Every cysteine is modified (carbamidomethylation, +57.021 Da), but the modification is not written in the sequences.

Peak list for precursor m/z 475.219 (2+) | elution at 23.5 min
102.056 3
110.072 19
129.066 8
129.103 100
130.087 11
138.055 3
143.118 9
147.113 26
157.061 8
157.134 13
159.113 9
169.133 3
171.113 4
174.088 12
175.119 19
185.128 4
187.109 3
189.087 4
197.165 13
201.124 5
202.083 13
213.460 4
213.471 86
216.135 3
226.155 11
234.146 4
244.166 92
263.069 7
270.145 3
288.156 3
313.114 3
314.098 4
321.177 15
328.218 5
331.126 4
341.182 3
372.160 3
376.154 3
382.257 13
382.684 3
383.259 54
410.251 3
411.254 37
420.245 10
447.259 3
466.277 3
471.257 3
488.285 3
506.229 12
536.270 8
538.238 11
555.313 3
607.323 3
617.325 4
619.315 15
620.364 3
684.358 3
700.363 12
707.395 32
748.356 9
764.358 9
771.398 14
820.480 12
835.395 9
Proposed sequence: NSELM(+15.99)DPK
Assignment confidence: 0.99
Theoretical neutral mass: 948.4222 Da | Matched intensity: 40% | Neutral mass: 948.423 Da
Peaks accounted for:
- y(1), 147.113
- y(2), 244.166
- y(4), 506.229
- y(5), 619.315
- y(6), 748.356
- y(7), 835.395
- b(2), 202.083
- b(3), 331.126
- y(1)-H2O, 129.103
- y(1)-NH3, 130.087
- y(2)-H2O, 226.155
- y(3)-H2O, 341.182
- y(5)-CH4SO, 555.313
- y(6)-CH4SO, 684.358
- b(3)-H2O, 313.114
- b(3)-NH3, 314.098
- a(2), 174.088
- int(LM(+15.99)D), 376.154
- immonium E, 102.056

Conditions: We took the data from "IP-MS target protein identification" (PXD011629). Recorded for this sample: material: SDS-PAGE gel band of immunoprecipitate; treatment: immunoprecipitation with monoclonal antibody; extract: antibody pull-down, in-gel digest. The enzyme used for digestion was trypsin. How were the ions fragmented? By HCD.